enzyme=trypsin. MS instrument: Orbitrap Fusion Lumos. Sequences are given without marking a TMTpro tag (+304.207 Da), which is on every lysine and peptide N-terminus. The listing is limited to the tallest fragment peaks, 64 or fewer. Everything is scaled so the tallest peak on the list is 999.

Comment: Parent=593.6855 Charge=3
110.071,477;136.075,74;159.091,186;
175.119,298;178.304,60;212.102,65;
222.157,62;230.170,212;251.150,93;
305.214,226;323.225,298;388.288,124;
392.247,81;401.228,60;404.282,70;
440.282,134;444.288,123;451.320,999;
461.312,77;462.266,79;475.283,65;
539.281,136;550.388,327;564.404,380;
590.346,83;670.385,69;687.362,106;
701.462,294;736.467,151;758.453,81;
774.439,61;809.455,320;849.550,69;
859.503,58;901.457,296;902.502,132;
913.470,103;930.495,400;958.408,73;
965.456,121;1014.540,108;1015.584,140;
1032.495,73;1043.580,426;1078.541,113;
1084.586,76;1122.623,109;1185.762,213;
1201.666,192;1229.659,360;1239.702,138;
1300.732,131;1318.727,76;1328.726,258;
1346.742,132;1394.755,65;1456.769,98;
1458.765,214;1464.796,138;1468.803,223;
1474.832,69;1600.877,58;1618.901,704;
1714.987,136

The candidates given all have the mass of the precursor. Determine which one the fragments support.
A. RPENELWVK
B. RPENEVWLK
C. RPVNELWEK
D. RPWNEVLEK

Option A.

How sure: confident
Marked peaks: {"y(1)": 451.320, "y(2)": 550.388, "y(3)": 736.467, "y(4)": 849.550, "y(8)": 1318.727, "b(1)": 461.312, "b(4)(2+)": 401.228, "b(5)": 930.495, "b(6)": 1043.580, "b(7)": 1229.659, "b(8)": 1328.726, "y(8)-H2O": 1300.732, "b(3)-NH3": 670.385, "b(5)-NH3": 913.470, "a(5)": 902.502, "a(6)": 1015.584, "a(7)": 1201.666, "imm(W)": 159.091, "tag ion": 305.214}